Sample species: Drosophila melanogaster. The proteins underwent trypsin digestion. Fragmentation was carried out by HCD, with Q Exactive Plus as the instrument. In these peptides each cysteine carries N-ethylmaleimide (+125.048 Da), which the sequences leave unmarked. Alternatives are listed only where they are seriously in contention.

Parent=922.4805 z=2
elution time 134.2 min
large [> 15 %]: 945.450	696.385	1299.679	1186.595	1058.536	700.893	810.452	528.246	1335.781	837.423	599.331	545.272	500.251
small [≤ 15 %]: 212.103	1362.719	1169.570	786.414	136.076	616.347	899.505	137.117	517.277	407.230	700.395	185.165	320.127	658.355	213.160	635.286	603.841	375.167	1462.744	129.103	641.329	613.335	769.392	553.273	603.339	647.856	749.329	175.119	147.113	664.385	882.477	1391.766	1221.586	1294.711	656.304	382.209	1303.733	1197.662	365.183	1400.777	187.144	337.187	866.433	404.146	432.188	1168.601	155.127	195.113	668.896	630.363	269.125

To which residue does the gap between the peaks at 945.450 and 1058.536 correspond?
Taking the difference yields 113.086, in agreement with leucine or isoleucine (L/I), residue mass 113.084.

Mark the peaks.
y1 +K (147.113) | y3 +PY (407.230) | y4 +C (635.286) | y5 +N (749.329) | y7 +PV (945.450) | y8 +I (1058.536) | y9 +Q (1186.595) | y10 +L (1299.679) | y11 +Y (1462.744) | y13²⁺ +PN (837.423) | b4 (382.209) | b5 +Y (545.272) | b6 +L (658.355) | b7 +Q (786.414) | b8 +I (899.505) | y1-H2O (129.103) | y9-NH3 (1169.570) | b4-NH3 (365.183) | b5-NH3 (528.246) | b6-NH3 (641.329) | b7-NH3 (769.392) | b8-NH3 (882.477) | a5 (517.277) | a6 (630.363) | int PN (212.103) | int GPN (269.125) | int PNY (375.167) | int GPNY (432.188) | immonium Y (136.076)

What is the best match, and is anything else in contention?
LGPNYLQIPVNCPYK, 0.99

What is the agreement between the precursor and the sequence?
The calculated m/z is 922.4742, so the error is +6.8 ppm.

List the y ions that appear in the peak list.
y1, y3, y4, y5, y7, y8, y9, y10, y11 and y13.